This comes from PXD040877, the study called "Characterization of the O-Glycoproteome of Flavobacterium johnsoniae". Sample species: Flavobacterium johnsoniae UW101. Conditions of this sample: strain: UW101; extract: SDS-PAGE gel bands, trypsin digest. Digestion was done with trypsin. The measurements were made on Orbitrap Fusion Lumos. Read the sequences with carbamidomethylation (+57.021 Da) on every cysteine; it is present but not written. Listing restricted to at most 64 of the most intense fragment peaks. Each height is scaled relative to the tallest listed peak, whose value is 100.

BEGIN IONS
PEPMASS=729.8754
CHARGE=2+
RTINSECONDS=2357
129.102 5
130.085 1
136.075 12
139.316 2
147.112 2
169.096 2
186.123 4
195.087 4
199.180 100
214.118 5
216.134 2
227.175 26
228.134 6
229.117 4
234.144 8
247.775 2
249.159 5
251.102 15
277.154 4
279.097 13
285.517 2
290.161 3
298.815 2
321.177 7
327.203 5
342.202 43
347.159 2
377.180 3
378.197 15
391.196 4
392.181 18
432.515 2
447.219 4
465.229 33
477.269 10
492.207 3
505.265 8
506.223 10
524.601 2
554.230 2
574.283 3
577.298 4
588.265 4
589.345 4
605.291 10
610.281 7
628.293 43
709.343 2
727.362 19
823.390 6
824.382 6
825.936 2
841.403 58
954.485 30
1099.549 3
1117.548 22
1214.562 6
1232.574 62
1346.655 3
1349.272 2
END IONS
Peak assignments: 147.112 [y1 +K], 234.144 [y2 +S], 321.177 [y3 +S], 378.197 [y4 +G], 465.229 [y5 +S], 628.293 [y6 +Y], 727.362 [y7 +V], 841.403 [y8 +N], 954.485 [y9 +I], 1117.548 [y10 +Y], 1232.574 [y11 +D], 227.175 [b2 +LI], 342.202 [b3 +D], 505.265 [b4 +Y], 129.102 [y1-H2O], 130.085 [y1-NH3], 216.134 [y2-H2O], 447.219 [y5-H2O], 610.281 [y6-H2O], 709.343 [y7-H2O], 823.390 [y8-H2O], 824.382 [y8-NH3], 1099.549 [y10-H2O], 1214.562 [y11-H2O], 199.180 [a2], 477.269 [a4], 186.123 [internal-NV-CO], 214.118 [internal-NV], 228.134 [internal-IN], 229.117 [internal-ID], 249.159 [internal-YI-CO], 251.102 [internal-YS], 277.154 [internal-YI], 279.097 [internal-DY], 327.203 [internal-INV], 377.180 [internal-NVY], 391.196 [internal-YIN], 392.181 [internal-IDY], 506.223 [internal-DYIN], 136.075 [Imm-Y]
Putative IDs:
1. LIDYINVYSGSSK | 99%
PTMs: none | Formula: C66H103N15O22 | Precursor mass error: -2.7 ppm | Share of listed intensity explained: 91% | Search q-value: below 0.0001 | Protein: Glutamine cyclotransferase (Fjoh_4569, A5FB48)